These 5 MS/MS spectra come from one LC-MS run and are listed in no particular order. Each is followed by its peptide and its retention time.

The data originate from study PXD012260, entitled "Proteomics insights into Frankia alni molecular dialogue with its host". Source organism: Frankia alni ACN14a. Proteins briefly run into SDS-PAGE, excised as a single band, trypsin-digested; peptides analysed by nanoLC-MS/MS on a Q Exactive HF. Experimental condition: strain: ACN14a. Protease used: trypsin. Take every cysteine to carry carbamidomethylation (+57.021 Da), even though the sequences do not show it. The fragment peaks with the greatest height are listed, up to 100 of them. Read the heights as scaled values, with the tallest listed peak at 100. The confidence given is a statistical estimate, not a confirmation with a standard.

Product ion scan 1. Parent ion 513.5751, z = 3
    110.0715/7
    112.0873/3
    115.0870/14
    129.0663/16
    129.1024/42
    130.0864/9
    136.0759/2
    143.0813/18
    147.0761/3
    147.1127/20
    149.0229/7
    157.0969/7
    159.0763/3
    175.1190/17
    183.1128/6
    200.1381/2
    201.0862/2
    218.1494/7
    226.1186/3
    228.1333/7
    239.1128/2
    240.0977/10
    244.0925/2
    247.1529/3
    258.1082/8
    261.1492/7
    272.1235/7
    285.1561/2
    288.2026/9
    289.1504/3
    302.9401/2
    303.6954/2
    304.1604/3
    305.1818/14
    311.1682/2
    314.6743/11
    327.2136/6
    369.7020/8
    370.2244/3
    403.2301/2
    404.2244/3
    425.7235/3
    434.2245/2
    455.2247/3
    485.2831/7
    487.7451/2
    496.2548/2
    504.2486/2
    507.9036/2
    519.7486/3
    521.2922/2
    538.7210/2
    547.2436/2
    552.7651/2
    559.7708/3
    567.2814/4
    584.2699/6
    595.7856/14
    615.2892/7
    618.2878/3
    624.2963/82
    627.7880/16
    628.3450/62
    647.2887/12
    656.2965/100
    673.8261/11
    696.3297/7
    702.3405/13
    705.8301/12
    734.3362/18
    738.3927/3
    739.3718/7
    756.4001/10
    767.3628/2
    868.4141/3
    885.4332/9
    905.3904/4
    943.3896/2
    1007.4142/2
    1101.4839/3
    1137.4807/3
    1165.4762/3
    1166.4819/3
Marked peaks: 112.0873 is immonium R-NH3, 129.0663 is b_2, 129.1024 is y_1-H2O, 130.0864 is y_1-NH3, 147.1127 is y_1, 200.1381 is a_3, 218.1494 is y_2, 228.1333 is b_3, 285.1561 is b_4, 305.1818 is y_3, 434.2245 is y_4, 455.2247 is y_8++, 487.7451 is y_9-CH4SO++, 507.9036 is p-NH3+++, 519.7486 is y_9++, 584.2699 is y_10++, 595.7856 is y_11-CH4SO++, 624.2963 is y_12-CH4SO++, 627.7880 is y_11++, 647.2887 is y_12-H2O++, 656.2965 is y_12++, 673.8261 is y_13-CH4SO++, 702.3405 is y_14-CH4SO++, 705.8301 is y_13++, 734.3362 is y_14++
Candidate: AGVGSEEM(ox)RATESAK (0.99)
Probably co-isolated: AAEQPQVER (2+, m/z 514.26): 143.0813 is b_2, 175.1190 is y_1, 272.1235 is b_3, 304.1604 is y_2, 403.2301 is y_3, 628.3450 is y_5, 756.4001 is y_6
tR = 13.2 min

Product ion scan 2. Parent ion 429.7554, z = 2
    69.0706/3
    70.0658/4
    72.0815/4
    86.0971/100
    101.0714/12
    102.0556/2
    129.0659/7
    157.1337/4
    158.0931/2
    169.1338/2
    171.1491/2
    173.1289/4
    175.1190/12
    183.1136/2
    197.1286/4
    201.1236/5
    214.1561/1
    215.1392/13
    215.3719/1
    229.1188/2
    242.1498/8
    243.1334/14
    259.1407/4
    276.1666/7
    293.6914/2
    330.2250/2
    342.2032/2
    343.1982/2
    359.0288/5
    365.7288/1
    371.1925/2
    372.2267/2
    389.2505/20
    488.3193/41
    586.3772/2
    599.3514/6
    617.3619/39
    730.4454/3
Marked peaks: 72.0815 is immonium V, 86.0971 is immonium L/I, 101.0714 is a_2, 102.0556 is immonium E, 129.0659 is b_2, 158.0931 is y_1-NH3, 175.1190 is y_1, 197.1286 is LT-H2O internal, 201.1236 is EV-CO internal, 214.1561 is a_3, 215.1392 is LT internal, 229.1188 is EV internal, 242.1498 is b_3, 243.1334 is IE internal, 259.1407 is y_2-NH3, 276.1666 is y_2, 342.2032 is IEV internal, 343.1982 is a_4, 365.7288 is y_6++, 371.1925 is b_4, 372.2267 is y_3-NH3, 389.2505 is y_3, 488.3193 is y_4, 599.3514 is y_5-H2O, 617.3619 is y_5, 730.4454 is y_6
Candidate: GAIEVLTR (0.99)
tR = 34.6 min

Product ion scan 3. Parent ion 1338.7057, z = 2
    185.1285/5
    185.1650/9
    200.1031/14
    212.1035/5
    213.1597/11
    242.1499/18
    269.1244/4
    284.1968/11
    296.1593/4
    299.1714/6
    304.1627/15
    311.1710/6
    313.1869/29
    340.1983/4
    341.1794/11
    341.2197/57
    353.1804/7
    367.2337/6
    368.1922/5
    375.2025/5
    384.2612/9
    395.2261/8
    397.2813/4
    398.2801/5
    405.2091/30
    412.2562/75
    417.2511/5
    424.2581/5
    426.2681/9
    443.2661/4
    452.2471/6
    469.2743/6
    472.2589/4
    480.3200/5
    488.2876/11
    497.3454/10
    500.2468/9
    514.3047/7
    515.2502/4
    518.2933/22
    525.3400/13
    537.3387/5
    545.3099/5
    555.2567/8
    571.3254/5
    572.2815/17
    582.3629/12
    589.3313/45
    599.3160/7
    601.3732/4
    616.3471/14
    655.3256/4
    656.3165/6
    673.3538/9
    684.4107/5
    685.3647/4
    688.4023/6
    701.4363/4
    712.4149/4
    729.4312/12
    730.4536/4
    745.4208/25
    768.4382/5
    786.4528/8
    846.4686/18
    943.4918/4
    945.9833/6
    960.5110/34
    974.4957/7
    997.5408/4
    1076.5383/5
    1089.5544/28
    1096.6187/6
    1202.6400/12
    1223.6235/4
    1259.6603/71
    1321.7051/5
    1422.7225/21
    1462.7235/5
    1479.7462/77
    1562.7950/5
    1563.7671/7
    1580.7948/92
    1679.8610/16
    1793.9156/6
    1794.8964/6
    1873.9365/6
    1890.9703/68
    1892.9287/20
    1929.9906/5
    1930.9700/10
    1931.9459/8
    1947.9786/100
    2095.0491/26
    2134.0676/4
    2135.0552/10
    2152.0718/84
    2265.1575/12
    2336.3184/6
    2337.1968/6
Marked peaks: 185.1285 is AI internal, 185.1650 is a_2, 200.1031 is QA internal, 212.1035 is PN internal, 213.1597 is b_2, 242.1499 is LQ internal, 269.1244 is GPN internal, 284.1968 is VAL internal, 304.1627 is y_2, 311.1710 is PNV internal, 313.1869 is LQA internal, 341.2197 is b_3, 368.1922 is GPNV internal, 375.2025 is IGFG internal, 384.2612 is a_4, 395.2261 is b_4-NH3, 405.2091 is y_3, 412.2562 is b_4, 497.3454 is a_5, 518.2933 is y_4, 525.3400 is b_5, 571.3254 is y_5-H2O, 582.3629 is b_6, 589.3313 is y_5, 688.4023 is y_6, 701.4363 is a_7, 729.4312 is b_7, 745.4208 is y_7, 768.4382 is b_8-H2O, 786.4528 is b_8, 846.4686 is y_8, 943.4918 is y_9-NH3, 945.9833 is y_18++, 960.5110 is y_9, 974.4957 is y_19++, 997.5408 is b_10, 1076.5383 is y_21++, 1089.5544 is y_10, 1096.6187 is b_11, 1202.6400 is y_11, 1223.6235 is y_24-H2O++, 1259.6603 is y_12, 1422.7225 is y_13, 1462.7235 is y_14-NH3, 1479.7462 is y_14, 1562.7950 is y_15-H2O, 1563.7671 is y_15-NH3, 1580.7948 is y_15, 1679.8610 is y_16, 1793.9156 is y_17, 1873.9365 is y_18-NH3, 1890.9703 is y_18, 1930.9700 is y_19-NH3, 1947.9786 is y_19, 2095.0491 is y_20, 2134.0676 is y_21-H2O, 2135.0552 is y_21-NH3, 2152.0718 is y_21, 2265.1575 is y_22
Candidate: VLQAIGFGPNVTGYGLENTGVALTER (0.99)
tR = 56.8 min

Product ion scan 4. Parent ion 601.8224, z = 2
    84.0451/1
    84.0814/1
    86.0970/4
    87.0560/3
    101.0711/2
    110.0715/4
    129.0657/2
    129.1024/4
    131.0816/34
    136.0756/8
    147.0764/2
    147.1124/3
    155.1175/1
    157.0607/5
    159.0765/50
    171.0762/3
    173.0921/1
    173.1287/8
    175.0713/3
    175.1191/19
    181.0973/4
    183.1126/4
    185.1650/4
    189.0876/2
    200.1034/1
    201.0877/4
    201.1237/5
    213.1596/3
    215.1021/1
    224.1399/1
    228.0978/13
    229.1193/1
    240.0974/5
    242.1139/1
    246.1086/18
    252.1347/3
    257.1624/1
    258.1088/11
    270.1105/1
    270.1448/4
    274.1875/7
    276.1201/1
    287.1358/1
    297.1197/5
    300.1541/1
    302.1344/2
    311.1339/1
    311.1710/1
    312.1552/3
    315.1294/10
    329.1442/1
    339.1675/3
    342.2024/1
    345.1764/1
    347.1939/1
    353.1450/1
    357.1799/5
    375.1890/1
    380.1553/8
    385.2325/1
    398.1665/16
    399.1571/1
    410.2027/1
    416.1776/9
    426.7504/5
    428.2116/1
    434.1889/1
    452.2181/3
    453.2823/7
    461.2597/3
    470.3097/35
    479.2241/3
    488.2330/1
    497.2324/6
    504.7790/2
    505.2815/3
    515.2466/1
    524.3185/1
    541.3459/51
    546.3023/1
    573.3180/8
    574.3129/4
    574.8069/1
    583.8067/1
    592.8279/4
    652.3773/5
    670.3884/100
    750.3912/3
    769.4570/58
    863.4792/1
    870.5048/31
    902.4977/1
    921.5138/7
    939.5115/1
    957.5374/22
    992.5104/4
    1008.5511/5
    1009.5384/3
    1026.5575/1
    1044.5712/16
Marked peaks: 84.0451 is immonium E-H2O, 131.0816 is a_2, 147.0764 is SS-CO internal, 157.0607 is SS-H2O internal, 159.0765 is b_2, 171.0762 is ST-H2O internal, 173.0921 is EA-CO internal, 173.1287 is TV-CO internal, 175.0713 is SS internal, 175.1191 is y_1, 183.1126 is TV-H2O internal, 189.0876 is ST internal, 201.0877 is EA internal, 201.1237 is TV internal, 228.0978 is b_3-H2O, 229.1193 is VE internal, 246.1086 is b_3, 257.1624 is y_2-NH3, 258.1088 is SST-H2O internal, 274.1875 is y_2, 276.1201 is SST internal, 300.1541 is VEA internal, 315.1294 is b_4-H2O, 375.1890 is SSTV internal, 385.2325 is y_7++, 416.1776 is b_5-H2O, 426.7504 is y_8-H2O++, 434.1889 is b_5, 453.2823 is y_4-NH3, 470.3097 is y_4, 515.2466 is b_6-H2O, 524.3185 is y_5-NH3, 541.3459 is y_5, 652.3773 is y_6-H2O, 670.3884 is y_6, 769.4570 is y_7, 870.5048 is y_8, 957.5374 is y_9, 1026.5575 is y_10-H2O, 1044.5712 is y_10
Candidate: SASSTVEAPVVR (0.99)
tR = 26.5 min

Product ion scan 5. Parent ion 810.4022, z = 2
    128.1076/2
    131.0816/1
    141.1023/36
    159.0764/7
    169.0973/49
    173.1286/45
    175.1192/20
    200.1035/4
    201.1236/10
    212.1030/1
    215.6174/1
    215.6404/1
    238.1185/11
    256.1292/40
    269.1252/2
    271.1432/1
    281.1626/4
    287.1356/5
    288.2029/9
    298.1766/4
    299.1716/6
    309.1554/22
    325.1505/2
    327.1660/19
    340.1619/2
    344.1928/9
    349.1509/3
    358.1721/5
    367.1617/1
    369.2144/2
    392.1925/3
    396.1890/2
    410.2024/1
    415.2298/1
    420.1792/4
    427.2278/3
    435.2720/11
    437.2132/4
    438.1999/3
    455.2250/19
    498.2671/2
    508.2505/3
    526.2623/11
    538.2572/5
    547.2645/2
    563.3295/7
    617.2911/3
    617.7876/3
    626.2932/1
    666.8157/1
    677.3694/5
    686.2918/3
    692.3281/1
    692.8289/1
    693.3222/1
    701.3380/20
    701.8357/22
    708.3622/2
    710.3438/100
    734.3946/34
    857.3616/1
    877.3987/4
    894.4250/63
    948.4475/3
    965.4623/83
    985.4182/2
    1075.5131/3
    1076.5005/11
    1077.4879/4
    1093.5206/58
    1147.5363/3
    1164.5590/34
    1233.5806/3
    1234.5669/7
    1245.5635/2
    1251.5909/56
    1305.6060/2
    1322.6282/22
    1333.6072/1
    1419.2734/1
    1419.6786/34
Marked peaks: 131.0816 is AS-CO internal, 141.1023 is PA-CO internal, 159.0764 is AS internal, 169.0973 is PA internal, 173.1286 is a_2, 175.1192 is y_1, 200.1035 is AQ internal, 201.1236 is b_2, 238.1185 is PAS-H2O internal, 256.1292 is PAS internal, 269.1252 is SAQ-H2O internal, 287.1356 is SAQ internal, 288.2029 is y_2, 298.1766 is b_3, 327.1660 is PASA internal, 358.1721 is ASAQ internal, 369.2144 is b_4, 435.2720 is y_3, 455.2250 is PASAQ internal, 526.2623 is PASAQA internal, 547.2645 is y_9++, 563.3295 is y_4, 617.2911 is y_11-H2O++, 617.7876 is y_11-NH3++, 626.2932 is y_11++, 677.3694 is y_5, 701.3380 is y_13-H2O++, 701.8357 is y_13-NH3++, 708.3622 is b_8-H2O, 710.3438 is y_13++, 734.3946 is y_6, 877.3987 is y_7-NH3, 894.4250 is y_7, 965.4623 is y_8, 1076.5005 is y_9-NH3, 1093.5206 is y_9, 1147.5363 is y_10-NH3, 1164.5590 is y_10, 1233.5806 is y_11-H2O, 1234.5669 is y_11-NH3, 1251.5909 is y_11, 1305.6060 is y_12-NH3, 1322.6282 is y_12, 1419.6786 is y_13
Candidate: SIPASAQACGNQFLR (0.99)
tR = 38.7 min